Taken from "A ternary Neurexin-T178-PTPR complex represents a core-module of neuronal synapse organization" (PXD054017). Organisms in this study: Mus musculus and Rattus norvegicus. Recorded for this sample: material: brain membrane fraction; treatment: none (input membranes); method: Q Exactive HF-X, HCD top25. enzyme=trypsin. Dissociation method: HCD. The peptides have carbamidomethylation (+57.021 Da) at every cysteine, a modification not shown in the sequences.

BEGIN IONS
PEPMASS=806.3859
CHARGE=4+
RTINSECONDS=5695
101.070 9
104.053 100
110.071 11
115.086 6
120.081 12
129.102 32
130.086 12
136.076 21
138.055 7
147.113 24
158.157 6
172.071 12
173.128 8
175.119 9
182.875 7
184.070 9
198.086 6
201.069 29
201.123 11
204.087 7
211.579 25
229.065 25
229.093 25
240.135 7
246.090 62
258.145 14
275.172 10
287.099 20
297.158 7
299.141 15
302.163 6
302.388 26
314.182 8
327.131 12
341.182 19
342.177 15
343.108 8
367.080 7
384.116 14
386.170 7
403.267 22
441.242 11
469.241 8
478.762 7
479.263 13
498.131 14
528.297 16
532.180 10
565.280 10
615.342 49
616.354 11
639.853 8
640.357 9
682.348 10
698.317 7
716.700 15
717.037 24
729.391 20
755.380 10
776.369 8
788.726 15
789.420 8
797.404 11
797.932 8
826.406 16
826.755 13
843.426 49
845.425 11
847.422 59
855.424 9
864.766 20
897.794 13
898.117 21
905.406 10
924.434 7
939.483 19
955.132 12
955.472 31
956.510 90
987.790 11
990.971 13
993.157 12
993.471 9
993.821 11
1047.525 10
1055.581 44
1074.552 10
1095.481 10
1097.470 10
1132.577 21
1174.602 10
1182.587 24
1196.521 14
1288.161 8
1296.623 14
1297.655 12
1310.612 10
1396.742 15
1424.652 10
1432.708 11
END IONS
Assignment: MNNGDVDLTN[+0.9840]DRYSMVGGNLVINNPDKQK
Match confidence: good
Next best: none
Modifications: deamidation on N10 | Molecular formula: C133H216N40O49S2 | Mass error: +2.0 ppm | Bonds covered: 16 of 28 | Observed mass: 3221.514 Da | Residues the ladder does not order: M1-N2, G4-D5, T9-N10, D11-V16, G17-L20, P25-D26
Labelled peaks:
mz,ion
147.113,y(1)
275.172,y(2)
403.267,y(3)
615.342,y(5)
729.391,y(6)
843.426,y(7)
956.510,y(8)
478.762,y(8)(2+)
1055.581,y(9)
528.297,y(9)(2+)
1396.742,y(13)
1074.552,y(19)(2+)
716.700,y(19)(3+)
1182.587,y(21)(2+)
788.726,y(21)(3+)
826.406,y(22)(3+)
1296.623,y(23)(2+)
864.766,y(23)(3+)
897.794,y(24)(3+)
955.132,y(26)(3+)
993.157,y(27)(3+)
246.090,b(2)
532.180,b(5)
129.102,y(1)-18
130.086,y(1)-17
258.145,y(2)-17
939.483,y(8)-17
229.065,b(2)-17
343.108,b(3)-17
172.071,int. NG
229.093,int. NN
287.099,int. NGD
327.131,int. NPD
341.182,int. PDK
342.177,int. INN
386.170,int. NGDV
441.242,int. VINN
469.241,int. PDKQ
101.070,Q immonium
104.053,M immonium
136.076,Y immonium
616.354,y(5) 13C
717.037,y(19)(3+) 13C
898.117,y(24)(3+) 13C
955.472,y(26)(3+) 13C